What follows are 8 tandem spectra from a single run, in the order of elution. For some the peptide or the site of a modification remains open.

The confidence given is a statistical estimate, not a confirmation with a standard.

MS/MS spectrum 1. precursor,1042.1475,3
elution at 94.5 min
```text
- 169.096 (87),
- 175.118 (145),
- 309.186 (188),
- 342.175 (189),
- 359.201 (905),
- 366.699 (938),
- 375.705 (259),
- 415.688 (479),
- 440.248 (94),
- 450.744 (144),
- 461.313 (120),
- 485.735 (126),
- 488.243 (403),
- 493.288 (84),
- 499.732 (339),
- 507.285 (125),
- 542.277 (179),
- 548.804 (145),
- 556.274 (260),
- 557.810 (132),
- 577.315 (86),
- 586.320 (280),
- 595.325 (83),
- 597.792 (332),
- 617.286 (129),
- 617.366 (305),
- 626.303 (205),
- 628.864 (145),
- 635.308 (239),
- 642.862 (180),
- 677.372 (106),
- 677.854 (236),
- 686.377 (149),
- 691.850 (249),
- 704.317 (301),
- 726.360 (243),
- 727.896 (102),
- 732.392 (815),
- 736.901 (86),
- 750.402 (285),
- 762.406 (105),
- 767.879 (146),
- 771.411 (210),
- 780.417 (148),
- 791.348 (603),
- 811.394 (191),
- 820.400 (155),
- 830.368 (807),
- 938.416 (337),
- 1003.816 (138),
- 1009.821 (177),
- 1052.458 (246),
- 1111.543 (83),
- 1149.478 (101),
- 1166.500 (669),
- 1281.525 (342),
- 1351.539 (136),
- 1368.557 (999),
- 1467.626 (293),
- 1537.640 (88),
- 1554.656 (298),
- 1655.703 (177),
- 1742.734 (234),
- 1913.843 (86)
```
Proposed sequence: [+304.2071]-RSS[+79.9663]DPALTGLSTSVSDNNFSSEEPSR [tentative, 50%]; else [+304.2071]-RS[+79.9663]SDPALTGLSTSVSDNNFSSEEPSR [tentative, 50%]
Peak annotations (best match):
```text
- 169.096 (87) [internal-PA],
- 175.118 (145) [y1],
- 309.186 (188) [b3-98^2+],
- 342.175 (189) [y3-17],
- 359.201 (905) [y3],
- 366.699 (938) [b4-98^2+],
- 375.705 (259) [unknown],
- 415.688 (479) [b4^2+],
- 440.248 (94) [internal-PALTG],
- 450.744 (144) [b6-98^2+],
- 461.313 (120) [b1],
- 485.735 (126) [unknown],
- 488.243 (403) [y4],
- 493.288 (84) [unknown],
- 499.732 (339) [b6^2+],
- 507.285 (125) [b7-98^2+],
- 542.277 (179) [unknown],
- 548.804 (145) [unknown],
- 556.274 (260) [b7^2+],
- 557.810 (132) [b8-98^2+],
- 577.315 (86) [unknown],
- 586.320 (280) [b9-98^2+],
- 595.325 (83) [unknown],
- 597.792 (332) [b8-18^2+],
- 617.286 (129) [y5],
- 617.366 (305) [b3-98],
- 626.303 (205) [b9-18^2+],
- 628.864 (145) [unknown],
- 635.308 (239) [b9^2+],
- 642.862 (180) [b10-98^2+],
- 677.372 (106) [unknown],
- 677.854 (236) [unknown],
- 686.377 (149) [b11-98^2+],
- 691.850 (249) [b10^2+],
- 704.317 (301) [y6],
- 726.360 (243) [b11-18^2+],
- 727.896 (102) [unknown],
- 732.392 (815) [b4-98],
- 736.901 (86) [b12-98^2+],
- 750.402 (285) [unknown],
- 762.406 (105) [unknown],
- 767.879 (146) [unknown],
- 771.411 (210) [unknown],
- 780.417 (148) [b13-98^2+],
- 791.348 (603) [y7],
- 811.394 (191) [unknown],
- 820.400 (155) [b13-18^2+],
- 830.368 (807) [b4],
- 938.416 (337) [y8],
- 1003.816 (138) [unknown],
- 1009.821 (177) [unknown],
- 1052.458 (246) [y9],
- 1111.543 (83) [b7],
- 1149.478 (101) [y10-17],
- 1166.500 (669) [y10],
- 1281.525 (342) [y11],
- 1351.539 (136) [y12-17],
- 1368.557 (999) [y12],
- 1467.626 (293) [y13],
- 1537.640 (88) [y14-17],
- 1554.656 (298) [y14],
- 1655.703 (177) [y15],
- 1742.734 (234) [y16],
- 1913.843 (86) [unknown]
```

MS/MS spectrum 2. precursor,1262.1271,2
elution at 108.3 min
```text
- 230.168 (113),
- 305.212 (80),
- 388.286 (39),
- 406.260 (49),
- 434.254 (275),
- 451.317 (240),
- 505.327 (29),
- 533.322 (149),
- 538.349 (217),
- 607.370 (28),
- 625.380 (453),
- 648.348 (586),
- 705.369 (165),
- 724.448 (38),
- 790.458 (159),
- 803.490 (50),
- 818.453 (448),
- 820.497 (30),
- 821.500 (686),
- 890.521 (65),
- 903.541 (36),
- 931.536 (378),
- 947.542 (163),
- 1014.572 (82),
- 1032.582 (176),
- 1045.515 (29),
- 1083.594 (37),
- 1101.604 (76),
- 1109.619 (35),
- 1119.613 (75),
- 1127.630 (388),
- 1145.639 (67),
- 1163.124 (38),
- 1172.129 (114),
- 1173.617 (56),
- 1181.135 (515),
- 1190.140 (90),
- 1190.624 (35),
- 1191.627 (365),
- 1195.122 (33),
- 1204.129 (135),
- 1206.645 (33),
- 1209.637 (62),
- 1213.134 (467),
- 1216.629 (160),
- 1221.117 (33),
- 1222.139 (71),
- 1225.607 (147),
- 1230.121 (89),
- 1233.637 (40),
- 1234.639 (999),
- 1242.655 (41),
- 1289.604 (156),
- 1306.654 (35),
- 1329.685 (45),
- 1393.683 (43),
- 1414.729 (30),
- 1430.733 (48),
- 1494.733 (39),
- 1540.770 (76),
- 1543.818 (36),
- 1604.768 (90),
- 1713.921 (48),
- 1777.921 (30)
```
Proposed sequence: [+304.2071]-EVDGLLTSDPM[+15.9949]GS[+79.9663]PVSSK[+304.2071] [confident, 99%]
Peak annotations:
```text
- 230.168 (113) [unknown],
- 305.212 (80) [whole tag],
- 388.286 (39) [unknown],
- 406.260 (49) [a1],
- 434.254 (275) [b1],
- 451.317 (240) [y1],
- 505.327 (29) [a2],
- 533.322 (149) [b2],
- 538.349 (217) [y2],
- 607.370 (28) [y3-18],
- 625.380 (453) [y3],
- 648.348 (586) [b3],
- 705.369 (165) [b4],
- 724.448 (38) [y4],
- 790.458 (159) [a5],
- 803.490 (50) [y5-18],
- 818.453 (448) [b5],
- 820.497 (30) [unknown],
- 821.500 (686) [y5],
- 890.521 (65) [y6-98],
- 903.541 (36) [a6],
- 931.536 (378) [b6],
- 947.542 (163) [y7-98],
- 1014.572 (82) [b7-18],
- 1032.582 (176) [b7],
- 1045.515 (29) [y7],
- 1083.594 (37) [unknown],
- 1101.604 (76) [b8-18],
- 1109.619 (35) [unknown],
- 1119.613 (75) [b8],
- 1127.630 (388) [unknown],
- 1145.639 (67) [unknown],
- 1163.124 (38) [unknown],
- 1172.129 (114) [unknown],
- 1173.617 (56) [unknown],
- 1181.135 (515) [unknown],
- 1190.140 (90) [unknown],
- 1190.624 (35) [unknown],
- 1191.627 (365) [y9-98],
- 1195.122 (33) [unknown],
- 1204.129 (135) [unknown],
- 1206.645 (33) [a9],
- 1209.637 (62) [unknown],
- 1213.134 (467) [p-98^2+],
- 1216.629 (160) [b9-18],
- 1221.117 (33) [unknown],
- 1222.139 (71) [unknown],
- 1225.607 (147) [y9-64],
- 1230.121 (89) [p-64^2+],
- 1233.637 (40) [unknown],
- 1234.639 (999) [b9],
- 1242.655 (41) [unknown],
- 1289.604 (156) [y9],
- 1306.654 (35) [y10-98],
- 1329.685 (45) [unknown],
- 1393.683 (43) [y11-98],
- 1414.729 (30) [b11-64],
- 1430.733 (48) [unknown],
- 1494.733 (39) [y12-98],
- 1540.770 (76) [unknown],
- 1543.818 (36) [unknown],
- 1604.768 (90) [b13-98],
- 1713.921 (48) [unknown],
- 1777.921 (30) [y15-98]
```

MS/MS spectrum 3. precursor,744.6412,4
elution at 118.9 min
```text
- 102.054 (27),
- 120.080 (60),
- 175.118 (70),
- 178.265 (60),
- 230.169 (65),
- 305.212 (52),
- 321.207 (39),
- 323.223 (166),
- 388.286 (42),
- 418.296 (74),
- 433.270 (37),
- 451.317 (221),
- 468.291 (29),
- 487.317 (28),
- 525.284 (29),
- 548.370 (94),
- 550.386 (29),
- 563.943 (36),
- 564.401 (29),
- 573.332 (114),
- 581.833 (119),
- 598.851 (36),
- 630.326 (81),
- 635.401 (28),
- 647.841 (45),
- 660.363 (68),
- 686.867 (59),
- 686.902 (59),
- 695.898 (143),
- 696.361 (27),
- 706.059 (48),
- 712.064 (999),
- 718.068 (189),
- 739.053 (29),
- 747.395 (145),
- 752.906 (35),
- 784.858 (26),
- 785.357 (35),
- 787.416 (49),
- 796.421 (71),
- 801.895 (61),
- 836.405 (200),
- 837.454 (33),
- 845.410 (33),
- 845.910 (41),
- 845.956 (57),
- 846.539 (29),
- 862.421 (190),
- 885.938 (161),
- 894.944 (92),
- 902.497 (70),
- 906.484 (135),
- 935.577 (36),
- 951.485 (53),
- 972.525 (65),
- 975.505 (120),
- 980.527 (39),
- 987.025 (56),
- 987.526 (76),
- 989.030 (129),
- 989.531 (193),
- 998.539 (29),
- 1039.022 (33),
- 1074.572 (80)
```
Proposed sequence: [+304.2071]-EK[+304.2071]S[+79.9663]PEIDDSVIVIDSSPTSIR [fairly confident, 95%]
Peak annotations:
```text
- 102.054 (27) [immonium E],
- 120.080 (60) [unknown],
- 175.118 (70) [y1],
- 178.265 (60) [unknown],
- 230.169 (65) [unknown],
- 305.212 (52) [whole tag],
- 321.207 (39) [unknown],
- 323.223 (166) [unknown],
- 388.286 (42) [unknown],
- 418.296 (74) [unknown],
- 433.270 (37) [unknown],
- 451.317 (221) [unknown],
- 468.291 (29) [b3-98^2+],
- 487.317 (28) [unknown],
- 525.284 (29) [unknown],
- 548.370 (94) [unknown],
- 550.386 (29) [unknown],
- 563.943 (36) [unknown],
- 564.401 (29) [unknown],
- 573.332 (114) [y5],
- 581.833 (119) [unknown],
- 598.851 (36) [unknown],
- 630.326 (81) [b5^2+],
- 635.401 (28) [unknown],
- 647.841 (45) [unknown],
- 660.363 (68) [y6],
- 686.867 (59) [b6^2+],
- 686.902 (59) [unknown],
- 695.898 (143) [unknown],
- 696.361 (27) [unknown],
- 706.059 (48) [unknown],
- 712.064 (999) [unknown],
- 718.068 (189) [unknown],
- 739.053 (29) [unknown],
- 747.395 (145) [y7],
- 752.906 (35) [b8-98^2+],
- 784.858 (26) [unknown],
- 785.357 (35) [unknown],
- 787.416 (49) [unknown],
- 796.421 (71) [b9-98^2+],
- 801.895 (61) [b8^2+],
- 836.405 (200) [b9-18^2+],
- 837.454 (33) [unknown],
- 845.410 (33) [b9^2+],
- 845.910 (41) [b9^2+ isotope],
- 845.956 (57) [b10-98^2+],
- 846.539 (29) [unknown],
- 862.421 (190) [y8],
- 885.938 (161) [b10-18^2+],
- 894.944 (92) [b10^2+],
- 902.497 (70) [b11-98^2+],
- 906.484 (135) [unknown],
- 935.577 (36) [b3-98],
- 951.485 (53) [b11^2+],
- 972.525 (65) [unknown],
- 975.505 (120) [y9],
- 980.527 (39) [unknown],
- 987.025 (56) [unknown],
- 987.526 (76) [unknown],
- 989.030 (129) [unknown],
- 989.531 (193) [unknown],
- 998.539 (29) [unknown],
- 1039.022 (33) [unknown],
- 1074.572 (80) [y10]
```

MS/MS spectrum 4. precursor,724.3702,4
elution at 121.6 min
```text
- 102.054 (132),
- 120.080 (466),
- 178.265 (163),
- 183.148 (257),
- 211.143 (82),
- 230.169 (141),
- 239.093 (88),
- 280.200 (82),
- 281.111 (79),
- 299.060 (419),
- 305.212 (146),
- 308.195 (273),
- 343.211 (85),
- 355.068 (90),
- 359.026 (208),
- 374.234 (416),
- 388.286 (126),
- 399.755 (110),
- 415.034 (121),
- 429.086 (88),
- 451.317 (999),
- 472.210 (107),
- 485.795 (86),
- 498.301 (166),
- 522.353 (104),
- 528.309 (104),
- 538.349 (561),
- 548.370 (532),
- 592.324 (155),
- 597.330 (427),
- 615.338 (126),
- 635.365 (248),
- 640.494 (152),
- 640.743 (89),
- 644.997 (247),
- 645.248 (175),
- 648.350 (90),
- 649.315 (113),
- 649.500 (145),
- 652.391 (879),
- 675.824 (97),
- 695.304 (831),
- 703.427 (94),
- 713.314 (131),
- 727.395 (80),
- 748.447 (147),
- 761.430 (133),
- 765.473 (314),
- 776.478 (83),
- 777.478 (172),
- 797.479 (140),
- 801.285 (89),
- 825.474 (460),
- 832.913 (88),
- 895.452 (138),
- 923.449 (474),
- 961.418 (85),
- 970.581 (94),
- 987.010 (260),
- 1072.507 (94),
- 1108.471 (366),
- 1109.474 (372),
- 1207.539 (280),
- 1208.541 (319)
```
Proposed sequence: [+304.2071]-S[+79.9663]PGSPLPPLPEDGEGSEVINSK[+304.2071] [fairly confident, 90%]
Peak annotations:
```text
- 102.054 (132) [immonium E],
- 120.080 (466) [unknown],
- 178.265 (163) [unknown],
- 183.148 (257) [internal-PL-28],
- 211.143 (82) [internal-PL],
- 230.169 (141) [unknown],
- 239.093 (88) [unknown],
- 280.200 (82) [unknown],
- 281.111 (79) [unknown],
- 299.060 (419) [unknown],
- 305.212 (146) [whole tag],
- 308.195 (273) [internal-PLP],
- 343.211 (85) [unknown],
- 355.068 (90) [unknown],
- 359.026 (208) [unknown],
- 374.234 (416) [y4-18^2+],
- 388.286 (126) [unknown],
- 399.755 (110) [unknown],
- 415.034 (121) [unknown],
- 429.086 (88) [unknown],
- 451.317 (999) [y1],
- 472.210 (107) [b1],
- 485.795 (86) [unknown],
- 498.301 (166) [unknown],
- 522.353 (104) [unknown],
- 528.309 (104) [b3-98],
- 538.349 (561) [y2],
- 548.370 (532) [unknown],
- 592.324 (155) [unknown],
- 597.330 (427) [unknown],
- 615.338 (126) [b4-98],
- 635.365 (248) [y3-17],
- 640.494 (152) [unknown],
- 640.743 (89) [unknown],
- 644.997 (247) [unknown],
- 645.248 (175) [unknown],
- 648.350 (90) [unknown],
- 649.315 (113) [internal-PPLPED],
- 649.500 (145) [unknown],
- 652.391 (879) [y3],
- 675.824 (97) [unknown],
- 695.304 (831) [b4-18],
- 703.427 (94) [unknown],
- 713.314 (131) [b4],
- 727.395 (80) [unknown],
- 748.447 (147) [y4-17],
- 761.430 (133) [unknown],
- 765.473 (314) [y4],
- 776.478 (83) [unknown],
- 777.478 (172) [unknown],
- 797.479 (140) [unknown],
- 801.285 (89) [unknown],
- 825.474 (460) [b6-98],
- 832.913 (88) [y13^2+],
- 895.452 (138) [a6],
- 923.449 (474) [b6],
- 961.418 (85) [unknown],
- 970.581 (94) [unknown],
- 987.010 (260) [unknown],
- 1072.507 (94) [unknown],
- 1108.471 (366) [unknown],
- 1109.474 (372) [unknown],
- 1207.539 (280) [unknown],
- 1208.541 (319) [unknown]
```

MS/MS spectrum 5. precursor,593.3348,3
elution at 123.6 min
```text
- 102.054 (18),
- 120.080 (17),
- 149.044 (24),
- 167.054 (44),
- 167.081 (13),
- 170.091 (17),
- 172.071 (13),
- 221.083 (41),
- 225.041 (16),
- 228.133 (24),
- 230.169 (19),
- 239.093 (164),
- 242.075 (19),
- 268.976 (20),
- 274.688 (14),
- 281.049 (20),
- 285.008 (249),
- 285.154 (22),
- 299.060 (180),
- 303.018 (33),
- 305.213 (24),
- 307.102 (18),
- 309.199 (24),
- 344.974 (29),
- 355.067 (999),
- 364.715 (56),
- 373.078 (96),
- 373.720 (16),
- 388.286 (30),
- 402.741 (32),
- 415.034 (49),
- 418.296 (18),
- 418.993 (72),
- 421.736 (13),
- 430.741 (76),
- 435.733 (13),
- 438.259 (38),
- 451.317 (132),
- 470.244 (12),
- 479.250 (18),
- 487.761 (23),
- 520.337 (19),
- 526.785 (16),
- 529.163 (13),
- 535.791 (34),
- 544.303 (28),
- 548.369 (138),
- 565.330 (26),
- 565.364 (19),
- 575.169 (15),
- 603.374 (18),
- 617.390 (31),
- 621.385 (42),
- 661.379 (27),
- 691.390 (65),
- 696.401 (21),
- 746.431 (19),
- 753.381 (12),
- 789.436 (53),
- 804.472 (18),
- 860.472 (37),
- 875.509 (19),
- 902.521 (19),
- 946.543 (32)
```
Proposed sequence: [+304.2071]-SLGEIAALTS[+79.9663]K[+304.2071] [leaning, 75%]; else [+304.2071]-SLGEIAALT[+79.9663]SK[+304.2071] [doubtful, 10%]
Peak annotations (best match):
```text
- 102.054 (18) [immonium E],
- 120.080 (17) [unknown],
- 149.044 (24) [unknown],
- 167.054 (44) [unknown],
- 167.081 (13) [unknown],
- 170.091 (17) [unknown],
- 172.071 (13) [unknown],
- 221.083 (41) [unknown],
- 225.041 (16) [unknown],
- 228.133 (24) [unknown],
- 230.169 (19) [unknown],
- 239.093 (164) [unknown],
- 242.075 (19) [unknown],
- 268.976 (20) [unknown],
- 274.688 (14) [unknown],
- 281.049 (20) [unknown],
- 285.008 (249) [unknown],
- 285.154 (22) [unknown],
- 299.060 (180) [unknown],
- 303.018 (33) [unknown],
- 305.213 (24) [whole tag],
- 307.102 (18) [unknown],
- 309.199 (24) [unknown],
- 344.974 (29) [unknown],
- 355.067 (999) [unknown],
- 364.715 (56) [unknown],
- 373.078 (96) [unknown],
- 373.720 (16) [unknown],
- 388.286 (30) [unknown],
- 402.741 (32) [unknown],
- 415.034 (49) [unknown],
- 418.296 (18) [unknown],
- 418.993 (72) [unknown],
- 421.736 (13) [unknown],
- 430.741 (76) [unknown],
- 435.733 (13) [unknown],
- 438.259 (38) [unknown],
- 451.317 (132) [y1],
- 470.244 (12) [unknown],
- 479.250 (18) [y6-17^2+],
- 487.761 (23) [y6^2+],
- 520.337 (19) [y2-98],
- 526.785 (16) [unknown],
- 529.163 (13) [unknown],
- 535.791 (34) [y7-17^2+],
- 544.303 (28) [y7^2+],
- 548.369 (138) [unknown],
- 565.330 (26) [unknown],
- 565.364 (19) [unknown],
- 575.169 (15) [unknown],
- 603.374 (18) [unknown],
- 617.390 (31) [unknown],
- 621.385 (42) [y3-98],
- 661.379 (27) [unknown],
- 691.390 (65) [b4],
- 696.401 (21) [unknown],
- 746.431 (19) [unknown],
- 753.381 (12) [unknown],
- 789.436 (53) [unknown],
- 804.472 (18) [b5],
- 860.472 (37) [unknown],
- 875.509 (19) [b6],
- 902.521 (19) [unknown],
- 946.543 (32) [b7]
```

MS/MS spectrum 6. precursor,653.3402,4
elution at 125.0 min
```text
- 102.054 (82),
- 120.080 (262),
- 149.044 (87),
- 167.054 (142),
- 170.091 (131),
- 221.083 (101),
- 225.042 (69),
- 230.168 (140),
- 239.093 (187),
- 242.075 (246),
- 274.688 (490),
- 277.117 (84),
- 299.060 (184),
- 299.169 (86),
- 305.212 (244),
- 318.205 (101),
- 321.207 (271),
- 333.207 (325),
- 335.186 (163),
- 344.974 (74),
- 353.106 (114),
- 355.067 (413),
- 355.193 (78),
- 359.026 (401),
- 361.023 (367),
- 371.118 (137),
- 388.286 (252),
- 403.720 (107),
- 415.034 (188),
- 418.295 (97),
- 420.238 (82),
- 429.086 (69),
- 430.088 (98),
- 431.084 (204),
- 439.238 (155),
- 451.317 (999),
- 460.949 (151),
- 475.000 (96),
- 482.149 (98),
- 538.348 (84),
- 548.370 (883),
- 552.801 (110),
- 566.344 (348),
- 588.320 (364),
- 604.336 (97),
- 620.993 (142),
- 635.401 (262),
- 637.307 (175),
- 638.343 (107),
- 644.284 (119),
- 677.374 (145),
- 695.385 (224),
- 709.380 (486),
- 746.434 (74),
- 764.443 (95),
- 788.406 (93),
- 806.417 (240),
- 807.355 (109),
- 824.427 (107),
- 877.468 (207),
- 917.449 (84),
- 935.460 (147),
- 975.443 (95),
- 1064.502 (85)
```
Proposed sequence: [+304.2071]-TYS[+79.9663]APAINAIQGGAFESPK[+304.2071] [leaning, 65%]; else [+304.2071]-T[+79.9663]YSAPAINAIQGGAFESPK[+304.2071] [doubtful, 25%]
Peak annotations (best match):
```text
- 102.054 (82) [immonium E],
- 120.080 (262) [immonium F],
- 149.044 (87) [unknown],
- 167.054 (142) [unknown],
- 170.091 (131) [unknown],
- 221.083 (101) [unknown],
- 225.042 (69) [unknown],
- 230.168 (140) [unknown],
- 239.093 (187) [unknown],
- 242.075 (246) [unknown],
- 274.688 (490) [y2^2+],
- 277.117 (84) [unknown],
- 299.060 (184) [unknown],
- 299.169 (86) [internal-AIN],
- 305.212 (244) [whole tag],
- 318.205 (101) [y3^2+],
- 321.207 (271) [unknown],
- 333.207 (325) [unknown],
- 335.186 (163) [unknown],
- 344.974 (74) [unknown],
- 353.106 (114) [unknown],
- 355.067 (413) [unknown],
- 355.193 (78) [unknown],
- 359.026 (401) [unknown],
- 361.023 (367) [unknown],
- 371.118 (137) [unknown],
- 388.286 (252) [unknown],
- 403.720 (107) [unknown],
- 415.034 (188) [unknown],
- 418.295 (97) [unknown],
- 420.238 (82) [unknown],
- 429.086 (69) [unknown],
- 430.088 (98) [unknown],
- 431.084 (204) [unknown],
- 439.238 (155) [unknown],
- 451.317 (999) [y1],
- 460.949 (151) [unknown],
- 475.000 (96) [unknown],
- 482.149 (98) [unknown],
- 538.348 (84) [unknown],
- 548.370 (883) [y2],
- 552.801 (110) [unknown],
- 566.344 (348) [unknown],
- 588.320 (364) [unknown],
- 604.336 (97) [unknown],
- 620.993 (142) [unknown],
- 635.401 (262) [y3],
- 637.307 (175) [unknown],
- 638.343 (107) [b3-98],
- 644.284 (119) [unknown],
- 677.374 (145) [unknown],
- 695.385 (224) [unknown],
- 709.380 (486) [b4-98],
- 746.434 (74) [y4-18],
- 764.443 (95) [y4],
- 788.406 (93) [unknown],
- 806.417 (240) [unknown],
- 807.355 (109) [b4],
- 824.427 (107) [unknown],
- 877.468 (207) [b6-98],
- 917.449 (84) [unknown],
- 935.460 (147) [unknown],
- 975.443 (95) [b6],
- 1064.502 (85) [unknown]
```

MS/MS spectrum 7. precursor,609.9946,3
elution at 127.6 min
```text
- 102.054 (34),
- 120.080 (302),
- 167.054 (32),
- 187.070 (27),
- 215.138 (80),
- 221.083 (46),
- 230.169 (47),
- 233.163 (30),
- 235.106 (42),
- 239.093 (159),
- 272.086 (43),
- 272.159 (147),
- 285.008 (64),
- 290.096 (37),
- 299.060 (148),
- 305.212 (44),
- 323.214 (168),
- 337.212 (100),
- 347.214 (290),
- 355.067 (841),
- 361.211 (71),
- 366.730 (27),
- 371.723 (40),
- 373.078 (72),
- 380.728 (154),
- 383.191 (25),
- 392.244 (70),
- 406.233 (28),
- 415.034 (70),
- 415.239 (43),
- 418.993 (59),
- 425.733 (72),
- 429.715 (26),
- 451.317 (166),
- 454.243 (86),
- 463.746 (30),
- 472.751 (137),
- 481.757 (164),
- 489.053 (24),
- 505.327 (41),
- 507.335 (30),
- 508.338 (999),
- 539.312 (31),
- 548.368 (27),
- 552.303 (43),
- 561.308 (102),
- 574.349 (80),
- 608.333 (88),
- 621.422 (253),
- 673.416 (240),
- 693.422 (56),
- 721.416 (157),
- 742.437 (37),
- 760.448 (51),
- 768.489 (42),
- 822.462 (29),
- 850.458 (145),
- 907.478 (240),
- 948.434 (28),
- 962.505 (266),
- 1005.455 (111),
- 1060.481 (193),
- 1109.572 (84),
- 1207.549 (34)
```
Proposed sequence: [+304.2071]-SLS[+79.9663]VSSDFLGK[+304.2071] [confident, 98%]
Peak annotations:
```text
- 102.054 (34) [unknown],
- 120.080 (302) [immonium F],
- 167.054 (32) [unknown],
- 187.070 (27) [unknown],
- 215.138 (80) [unknown],
- 221.083 (46) [unknown],
- 230.169 (47) [unknown],
- 233.163 (30) [unknown],
- 235.106 (42) [unknown],
- 239.093 (159) [unknown],
- 272.086 (43) [internal-SSD-18],
- 272.159 (147) [unknown],
- 285.008 (64) [unknown],
- 290.096 (37) [internal-SSD],
- 299.060 (148) [unknown],
- 305.212 (44) [whole tag],
- 323.214 (168) [unknown],
- 337.212 (100) [unknown],
- 347.214 (290) [unknown],
- 355.067 (841) [unknown],
- 361.211 (71) [unknown],
- 366.730 (27) [unknown],
- 371.723 (40) [unknown],
- 373.078 (72) [unknown],
- 380.728 (154) [unknown],
- 383.191 (25) [unknown],
- 392.244 (70) [b1],
- 406.233 (28) [unknown],
- 415.034 (70) [unknown],
- 415.239 (43) [unknown],
- 418.993 (59) [unknown],
- 425.733 (72) [unknown],
- 429.715 (26) [unknown],
- 451.317 (166) [y1],
- 454.243 (86) [unknown],
- 463.746 (30) [unknown],
- 472.751 (137) [unknown],
- 481.757 (164) [unknown],
- 489.053 (24) [unknown],
- 505.327 (41) [b2],
- 507.335 (30) [unknown],
- 508.338 (999) [y2],
- 539.312 (31) [unknown],
- 548.368 (27) [unknown],
- 552.303 (43) [unknown],
- 561.308 (102) [unknown],
- 574.349 (80) [b3-98],
- 608.333 (88) [unknown],
- 621.422 (253) [y3],
- 673.416 (240) [b4-98],
- 693.422 (56) [unknown],
- 721.416 (157) [unknown],
- 742.437 (37) [unknown],
- 760.448 (51) [b5-98],
- 768.489 (42) [y4],
- 822.462 (29) [unknown],
- 850.458 (145) [unknown],
- 907.478 (240) [unknown],
- 948.434 (28) [unknown],
- 962.505 (266) [b7-98],
- 1005.455 (111) [unknown],
- 1060.481 (193) [b7],
- 1109.572 (84) [b8-98],
- 1207.549 (34) [b8]
```

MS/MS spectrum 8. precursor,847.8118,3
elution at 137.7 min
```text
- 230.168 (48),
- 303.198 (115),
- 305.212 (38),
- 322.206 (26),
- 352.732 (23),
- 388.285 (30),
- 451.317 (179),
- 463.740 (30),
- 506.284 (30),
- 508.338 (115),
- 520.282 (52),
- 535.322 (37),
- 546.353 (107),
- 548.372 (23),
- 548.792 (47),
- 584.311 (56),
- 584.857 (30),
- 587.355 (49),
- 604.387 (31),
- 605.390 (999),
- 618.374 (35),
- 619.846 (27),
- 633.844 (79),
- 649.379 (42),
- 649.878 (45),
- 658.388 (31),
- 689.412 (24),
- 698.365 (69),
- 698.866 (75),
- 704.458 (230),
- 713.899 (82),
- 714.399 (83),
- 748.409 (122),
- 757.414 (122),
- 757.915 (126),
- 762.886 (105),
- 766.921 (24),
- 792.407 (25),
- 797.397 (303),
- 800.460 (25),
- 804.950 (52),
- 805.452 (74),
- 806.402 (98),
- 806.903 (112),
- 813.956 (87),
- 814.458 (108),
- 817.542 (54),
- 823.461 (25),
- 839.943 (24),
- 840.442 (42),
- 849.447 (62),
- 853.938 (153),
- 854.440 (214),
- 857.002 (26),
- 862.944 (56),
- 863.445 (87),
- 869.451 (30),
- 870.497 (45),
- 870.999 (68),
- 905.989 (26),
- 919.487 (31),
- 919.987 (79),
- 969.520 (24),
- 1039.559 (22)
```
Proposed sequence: [+304.2071]-RGS[+79.9663]ALGIGAVEESLIVPGK[+304.2071] [fairly confident, 95%]
Peak annotations:
```text
- 230.168 (48) [unknown],
- 303.198 (115) [y3^2+],
- 305.212 (38) [whole tag],
- 322.206 (26) [unknown],
- 352.732 (23) [y4^2+],
- 388.285 (30) [unknown],
- 451.317 (179) [y1],
- 463.740 (30) [b6^2+],
- 506.284 (30) [unknown],
- 508.338 (115) [y2],
- 520.282 (52) [b7^2+],
- 535.322 (37) [b9-98^2+],
- 546.353 (107) [unknown],
- 548.372 (23) [unknown],
- 548.792 (47) [b8^2+],
- 584.311 (56) [b9^2+],
- 584.857 (30) [b10-98^2+],
- 587.355 (49) [b3-98],
- 604.387 (31) [unknown],
- 605.390 (999) [y3],
- 618.374 (35) [unknown],
- 619.846 (27) [unknown],
- 633.844 (79) [b10^2+],
- 649.379 (42) [b11-98^2+],
- 649.878 (45) [b11-98^2+ isotope],
- 658.388 (31) [b4-98],
- 689.412 (24) [unknown],
- 698.365 (69) [b11^2+],
- 698.866 (75) [b11^2+ isotope],
- 704.458 (230) [y4],
- 713.899 (82) [b12-98^2+],
- 714.399 (83) [b12-98^2+ isotope],
- 748.409 (122) [unknown],
- 757.414 (122) [b13-98^2+],
- 757.915 (126) [b13-98^2+ isotope],
- 762.886 (105) [b12^2+],
- 766.921 (24) [unknown],
- 792.407 (25) [unknown],
- 797.397 (303) [b13-18^2+],
- 800.460 (25) [unknown],
- 804.950 (52) [unknown],
- 805.452 (74) [unknown],
- 806.402 (98) [b13^2+],
- 806.903 (112) [b13^2+ isotope],
- 813.956 (87) [b14-98^2+],
- 814.458 (108) [b14-98^2+ isotope],
- 817.542 (54) [y5],
- 823.461 (25) [unknown],
- 839.943 (24) [unknown],
- 840.442 (42) [unknown],
- 849.447 (62) [unknown],
- 853.938 (153) [b14-18^2+],
- 854.440 (214) [b14-18^2+ isotope],
- 857.002 (26) [unknown],
- 862.944 (56) [b14^2+],
- 863.445 (87) [b14^2+ isotope],
- 869.451 (30) [b5],
- 870.497 (45) [b15-98^2+],
- 870.999 (68) [b15-98^2+ isotope],
- 905.989 (26) [unknown],
- 919.487 (31) [b15^2+],
- 919.987 (79) [unknown],
- 969.520 (24) [unknown],
- 1039.559 (22) [b7]
```

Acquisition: Phosphoproteomics runs (pSer/pThr/pTyr) of TMT-labelled multiplexed samples, acquired in several TMT batches, each fractionated before LC-MS. Conditions of this sample: fraction: 5. Digest: trypsin. Tandem mass spectra were obtained by HCD.